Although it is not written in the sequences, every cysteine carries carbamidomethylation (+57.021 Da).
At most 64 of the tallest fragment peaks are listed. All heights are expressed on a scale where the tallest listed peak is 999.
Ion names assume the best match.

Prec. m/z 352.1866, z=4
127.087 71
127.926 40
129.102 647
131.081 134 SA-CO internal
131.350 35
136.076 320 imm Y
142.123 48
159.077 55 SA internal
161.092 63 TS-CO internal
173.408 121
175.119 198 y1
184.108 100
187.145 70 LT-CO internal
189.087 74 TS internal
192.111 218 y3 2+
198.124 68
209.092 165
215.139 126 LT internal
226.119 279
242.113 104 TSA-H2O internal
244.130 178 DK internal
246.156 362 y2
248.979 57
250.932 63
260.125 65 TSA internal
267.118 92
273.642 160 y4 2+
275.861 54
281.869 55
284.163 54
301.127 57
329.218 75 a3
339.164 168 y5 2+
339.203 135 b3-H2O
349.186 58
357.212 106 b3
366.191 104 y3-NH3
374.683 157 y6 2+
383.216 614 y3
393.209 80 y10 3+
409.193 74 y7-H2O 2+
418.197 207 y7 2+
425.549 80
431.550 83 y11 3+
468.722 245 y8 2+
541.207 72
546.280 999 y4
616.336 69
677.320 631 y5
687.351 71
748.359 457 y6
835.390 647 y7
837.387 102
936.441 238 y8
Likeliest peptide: LDKLTSAMYHAR
Match probability: 0.99
PTMs: none
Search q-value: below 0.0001
Protein: Heavy metal-binding domain-containing protein (FEAC_28580, A0A0D8FQK1)
Protein positions: 77-88
Observed mass: 1404.717 Da

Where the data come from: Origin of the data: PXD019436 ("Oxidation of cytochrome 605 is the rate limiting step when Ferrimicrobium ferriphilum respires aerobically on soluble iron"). The sample was sourced from Ferrimicrobium acidiphilum DSM 19497. Conditions of this sample: strain: DSM 19497; material: cells. Proteins were proteolysed with trypsin. Note that the data were acquired on Orbitrap Fusion with HCD fragmentation.